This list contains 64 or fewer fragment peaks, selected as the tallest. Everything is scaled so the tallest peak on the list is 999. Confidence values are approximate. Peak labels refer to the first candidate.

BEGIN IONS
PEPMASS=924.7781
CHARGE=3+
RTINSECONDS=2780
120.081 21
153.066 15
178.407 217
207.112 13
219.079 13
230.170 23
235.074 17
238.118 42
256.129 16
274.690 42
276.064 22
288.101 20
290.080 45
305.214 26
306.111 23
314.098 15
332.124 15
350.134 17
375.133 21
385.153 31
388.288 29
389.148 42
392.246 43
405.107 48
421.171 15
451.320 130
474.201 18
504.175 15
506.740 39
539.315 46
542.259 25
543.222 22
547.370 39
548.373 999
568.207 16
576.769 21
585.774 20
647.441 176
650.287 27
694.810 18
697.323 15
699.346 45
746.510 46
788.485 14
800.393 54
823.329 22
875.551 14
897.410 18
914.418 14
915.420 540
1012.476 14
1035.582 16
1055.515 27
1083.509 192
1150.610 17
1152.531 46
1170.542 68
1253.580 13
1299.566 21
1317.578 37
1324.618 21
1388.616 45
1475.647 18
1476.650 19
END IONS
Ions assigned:
  120.081 imm F
  219.079 int M(ox)A
  235.074 int SM(ox)
  238.118 int PAS-H2O
  256.129 int PAS
  274.690 y2^2
  276.064 int DC(cam)
  288.101 int ASM(ox)-H2O
  290.080 int C(cam)E
  305.214 whole tag
  306.111 int ASM(ox)
  332.124 int SFD-H2O
  350.134 int SFD
  389.148 int C(cam)EV
  392.246 b1
  405.107 int DC(cam)E
  421.171 int ASFD
  451.320 y1
  474.201 int PASM(ox)A
  504.175 int DC(cam)EV
  539.315 b2
  548.373 y2
  647.441 y3
  699.346 b3
  746.510 y4
  800.393 b4
  875.551 y5
  897.410 b5-H2O
  915.420 b5
  1012.476 b6
  1035.582 y6
  1055.515 a7
  1083.509 b7
  1150.610 y7
  1152.531 b8-H2O
  1170.542 b8
  1253.580 b9-CH4SO
  1299.566 b9-H2O
  1317.578 b9
  1324.618 b10-CH4SO
  1388.616 b10
  1475.647 b11
  1476.650 b11 13C
Possible peptides:
* (tmtpro)-SFC(cam)TDPASM(ox)ASFDC(cam)EVVPK(tmtpro), probability 0.99
Mods: a TMTpro tag on the N-terminus, carbamidomethylation on C3, oxidation on M9, carbamidomethylation on C14 and a TMTpro tag on K19 | Molecular formula: C107[13C]14H188N24[15N]4O39S3 | Theoretical neutral mass: 2771.3102 Da | Matched intensity: 83% | Cleavages seen: 18 of 18 | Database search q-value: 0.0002 | Taxon: Homo sapiens

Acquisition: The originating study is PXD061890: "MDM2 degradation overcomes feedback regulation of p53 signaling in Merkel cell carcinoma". Organism of origin: Homo sapiens. enzyme=trypsin. Mass spectrometer: Orbitrap Fusion Lumos. Fragmentation method: HCD.